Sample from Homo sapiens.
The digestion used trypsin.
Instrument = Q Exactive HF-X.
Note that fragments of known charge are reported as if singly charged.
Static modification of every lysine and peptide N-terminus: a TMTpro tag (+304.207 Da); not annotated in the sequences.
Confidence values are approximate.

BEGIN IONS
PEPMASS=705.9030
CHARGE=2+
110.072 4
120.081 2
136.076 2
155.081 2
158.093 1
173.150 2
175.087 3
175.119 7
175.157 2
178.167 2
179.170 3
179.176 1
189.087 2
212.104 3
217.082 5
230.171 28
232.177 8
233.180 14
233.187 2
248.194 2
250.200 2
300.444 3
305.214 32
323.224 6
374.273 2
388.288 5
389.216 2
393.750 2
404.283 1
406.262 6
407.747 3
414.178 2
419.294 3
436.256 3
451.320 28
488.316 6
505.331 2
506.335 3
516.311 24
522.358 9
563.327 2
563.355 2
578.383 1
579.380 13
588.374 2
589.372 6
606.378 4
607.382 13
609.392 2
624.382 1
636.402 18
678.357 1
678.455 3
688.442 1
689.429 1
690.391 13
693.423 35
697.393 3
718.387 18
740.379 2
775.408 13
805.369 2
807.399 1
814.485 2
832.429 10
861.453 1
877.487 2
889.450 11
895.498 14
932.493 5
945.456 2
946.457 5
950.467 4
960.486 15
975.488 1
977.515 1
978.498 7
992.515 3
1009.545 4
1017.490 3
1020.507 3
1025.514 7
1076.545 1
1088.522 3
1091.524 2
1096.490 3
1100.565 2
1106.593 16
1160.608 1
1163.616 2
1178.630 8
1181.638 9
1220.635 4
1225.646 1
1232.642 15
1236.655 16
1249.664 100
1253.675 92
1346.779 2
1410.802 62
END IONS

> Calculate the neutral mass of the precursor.
Applying (m/z − 1.00728) × 2 yields 1409.791 Da.

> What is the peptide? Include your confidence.
PNW(ox)GGGAK
How sure: fairly high, 90%

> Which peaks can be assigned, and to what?
305.214 [whole tag] | 374.273 [a1] | 451.320 [y1] | 488.316 [a2] | 505.331 [y2-NH3] | 516.311 [b2] | 522.358 [y2] | 579.380 [y3] | 636.402 [y4] | 690.391 [a3] | 693.423 [y5] | 697.393 [precursor-NH3++] | 718.387 [b3] | 775.408 [b4] | 832.429 [b5] | 861.453 [a6] | 889.450 [b6] | 895.498 [y6] | 932.493 [a7] | 960.486 [b7] | 992.515 [y7-NH3] | 1009.545 [y7] | 1410.802 [precursor]

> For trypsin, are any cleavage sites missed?
None.